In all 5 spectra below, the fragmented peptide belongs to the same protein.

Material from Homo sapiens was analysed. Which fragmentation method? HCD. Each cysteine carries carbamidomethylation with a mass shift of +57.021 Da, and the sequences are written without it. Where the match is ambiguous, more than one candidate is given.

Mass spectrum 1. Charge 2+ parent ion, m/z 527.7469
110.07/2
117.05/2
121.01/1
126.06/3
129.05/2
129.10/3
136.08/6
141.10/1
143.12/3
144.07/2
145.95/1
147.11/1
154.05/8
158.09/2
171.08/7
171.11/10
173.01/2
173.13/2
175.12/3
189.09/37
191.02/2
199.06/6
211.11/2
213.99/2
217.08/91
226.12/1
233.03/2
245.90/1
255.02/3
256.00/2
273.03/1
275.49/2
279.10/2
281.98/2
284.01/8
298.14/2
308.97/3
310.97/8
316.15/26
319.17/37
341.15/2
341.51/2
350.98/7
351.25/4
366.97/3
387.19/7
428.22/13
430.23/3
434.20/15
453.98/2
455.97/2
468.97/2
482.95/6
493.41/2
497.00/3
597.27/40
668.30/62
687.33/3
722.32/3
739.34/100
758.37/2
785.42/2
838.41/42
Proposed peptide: SEVAAYDSGR
Probability: 0.99
Fragment matches: 739.34 [y7], 217.08 [b2], 668.30 [y6], 838.41 [y8], 597.27 [y5], 189.09 [a2], 319.17 [y3], 316.15 [b3], 434.20 [y4], 171.11 [internal-VA], 387.19 [b4], 136.08 [Imm-Y], 143.12 [internal-VA-CO], 175.12 [y1], 722.32 [y7-NH3], 298.14 [b3-H2O], 158.09 [y1-NH3]

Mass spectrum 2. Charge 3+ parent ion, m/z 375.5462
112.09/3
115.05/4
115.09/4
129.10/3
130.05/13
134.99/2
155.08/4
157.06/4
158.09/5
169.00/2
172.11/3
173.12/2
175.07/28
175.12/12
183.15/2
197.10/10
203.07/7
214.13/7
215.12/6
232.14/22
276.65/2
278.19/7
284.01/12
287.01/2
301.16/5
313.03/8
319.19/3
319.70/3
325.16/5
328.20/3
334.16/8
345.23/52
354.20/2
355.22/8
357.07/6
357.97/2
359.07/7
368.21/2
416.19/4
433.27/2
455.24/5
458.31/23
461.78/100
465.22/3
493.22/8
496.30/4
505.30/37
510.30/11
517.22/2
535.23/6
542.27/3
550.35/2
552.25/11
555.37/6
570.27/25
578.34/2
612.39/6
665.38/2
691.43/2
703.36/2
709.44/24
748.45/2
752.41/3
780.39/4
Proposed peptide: DSGRPGPLLGR
Probability: 0.99
Fragment matches: 461.78 [y9 2+], 345.23 [y3], 505.30 [y10 2+], 175.07 [a2], 570.27 [b6], 709.44 [y7], 458.31 [y4], 232.14 [y2], 175.12 [y1], 552.25 [b6-H2O], 355.22 [y7 2+], 334.16 [b7 2+], 214.13 [y2-H2O], 203.07 [b2], 278.19 [y5 2+], 612.39 [y6], 555.37 [y5], 215.12 [y2-NH3], 301.16 [internal-SGR], 158.09 [y1-NH3], 325.16 [b7-H2O 2+], 416.19 [b4], 496.30 [y10-H2O 2+], 155.08 [internal-PG], 328.20 [y3-NH3], 542.27 [a6], 112.09 [Imm-R-NH3], 433.27 [y8 2+], 368.21 [internal-GRPG], 173.12 [y3 2+]

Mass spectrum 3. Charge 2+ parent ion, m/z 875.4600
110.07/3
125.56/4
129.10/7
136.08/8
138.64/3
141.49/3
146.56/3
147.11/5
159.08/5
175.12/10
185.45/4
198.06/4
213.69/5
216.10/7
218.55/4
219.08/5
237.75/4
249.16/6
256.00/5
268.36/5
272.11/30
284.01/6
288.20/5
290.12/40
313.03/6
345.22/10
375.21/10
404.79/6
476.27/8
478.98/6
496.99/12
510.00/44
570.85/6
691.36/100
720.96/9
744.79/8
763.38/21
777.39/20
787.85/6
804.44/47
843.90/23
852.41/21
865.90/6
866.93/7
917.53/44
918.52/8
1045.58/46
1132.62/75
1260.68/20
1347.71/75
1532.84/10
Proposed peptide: MSALSQSQLISQMGIR
Probability: 0.99
Fragment matches: 691.36 [y6], 1132.62 [y10], 1347.71 [y12], 804.44 [y7], 1045.58 [y9], 917.53 [y8], 290.12 [b3], 272.11 [b3-H2O], 1260.68 [y11], 345.22 [y3], 175.12 [y1], 476.27 [y4], 866.93 [parent-NH3 2+], 216.10 [internal-SQ], 159.08 [internal-SA], 288.20 [y2], 219.08 [b2]

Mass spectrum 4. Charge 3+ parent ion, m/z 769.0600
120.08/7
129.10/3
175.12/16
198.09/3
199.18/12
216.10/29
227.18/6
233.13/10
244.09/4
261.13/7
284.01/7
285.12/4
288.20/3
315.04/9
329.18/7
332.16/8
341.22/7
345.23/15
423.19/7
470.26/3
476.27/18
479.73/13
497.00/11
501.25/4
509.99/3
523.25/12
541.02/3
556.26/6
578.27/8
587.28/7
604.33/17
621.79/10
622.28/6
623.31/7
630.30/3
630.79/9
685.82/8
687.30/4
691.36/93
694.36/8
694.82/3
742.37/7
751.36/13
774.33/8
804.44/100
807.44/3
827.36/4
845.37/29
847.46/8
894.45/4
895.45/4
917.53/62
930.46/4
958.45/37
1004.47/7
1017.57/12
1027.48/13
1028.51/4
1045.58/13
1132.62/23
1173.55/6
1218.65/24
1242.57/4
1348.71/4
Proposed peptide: M(ox)LASHMSALSQSQLISQMGIR
Probability: 0.99
Fragment matches: 804.44 [y7], 691.36 [y6], 917.53 [y8], 958.45 [b9], 845.37 [b8], 216.10 [internal-SQ], 1132.62 [y10], 476.27 [y4], 604.33 [y5], 175.12 [y1], 345.23 [y3], 1027.48 [b10-H2O], 479.73 [b9 2+], 1045.58 [y9], 751.36 [b14 2+], 199.18 [internal-LI-CO], 523.25 [b10 2+], 621.79 [b12-H2O 2+], 233.13 [a2], 630.79 [b12 2+], 578.27 [b11-H2O 2+], 332.16 [b3], 774.33 [b7], 685.82 [b13-H2O 2+], 742.37 [b14-H2O 2+], 261.13 [b2], 587.28 [b11 2+], 423.19 [b8 2+], 329.18 [internal-LSQ], 227.18 [internal-LI], 622.28 [b12-NH3 2+], 556.26 [b5], 1173.55 [b11], 1242.57 [b12-H2O], 930.46 [a9], 687.30 [b6], 894.45 [b9-CH4SO], 827.36 [b8-H2O], 288.20 [y2], 198.09 [internal-SQ-H2O], 694.82 [b13 2+]

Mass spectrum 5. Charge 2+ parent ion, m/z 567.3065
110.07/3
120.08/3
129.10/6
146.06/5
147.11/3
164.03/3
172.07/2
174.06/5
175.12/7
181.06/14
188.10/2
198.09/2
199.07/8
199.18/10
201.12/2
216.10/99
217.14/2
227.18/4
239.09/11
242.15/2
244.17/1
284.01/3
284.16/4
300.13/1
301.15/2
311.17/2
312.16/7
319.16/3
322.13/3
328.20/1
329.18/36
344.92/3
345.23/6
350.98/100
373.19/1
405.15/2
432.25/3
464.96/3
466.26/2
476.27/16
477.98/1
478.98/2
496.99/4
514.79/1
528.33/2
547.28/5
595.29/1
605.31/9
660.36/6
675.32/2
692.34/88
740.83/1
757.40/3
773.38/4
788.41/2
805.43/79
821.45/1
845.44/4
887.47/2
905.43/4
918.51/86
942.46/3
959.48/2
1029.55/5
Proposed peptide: SQLISQ(deam)MGIR
Probability: 0.99
Fragment matches: 216.10 [b2], 692.34 [y6], 918.51 [y8], 805.43 [y7], 329.18 [b3], 476.27 [y4], 199.18 [internal-LI-CO], 605.31 [y5], 199.07 [b2-NH3], 175.12 [y1], 312.16 [b3-NH3], 345.23 [y3], 1029.55 [y9-NH3], 227.18 [internal-LI], 942.46 [b9-NH3], 198.09 [b2-H2O], 242.15 [internal-QL], 311.17 [b3-H2O], 188.10 [a2], 959.48 [b9], 675.32 [y6-NH3], 201.12 [internal-IS], 405.15 [internal-SQ(deam)MG], 328.20 [y3-NH3], 514.79 [y9-H2O 2+]

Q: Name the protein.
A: TOX high mobility group box family member 2 (TOX2, Q96NM4).

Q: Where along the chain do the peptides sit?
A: SEVAAYDSGR (153-162), DSGRPGPLLGR (159-169), MLASHMSALSQSQLISQMGIR (172-192), MSALSQSQLISQMGIR (177-192), SQLISQMGIR (183-192).

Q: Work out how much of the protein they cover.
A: A total of 38 of 488 residues (8%).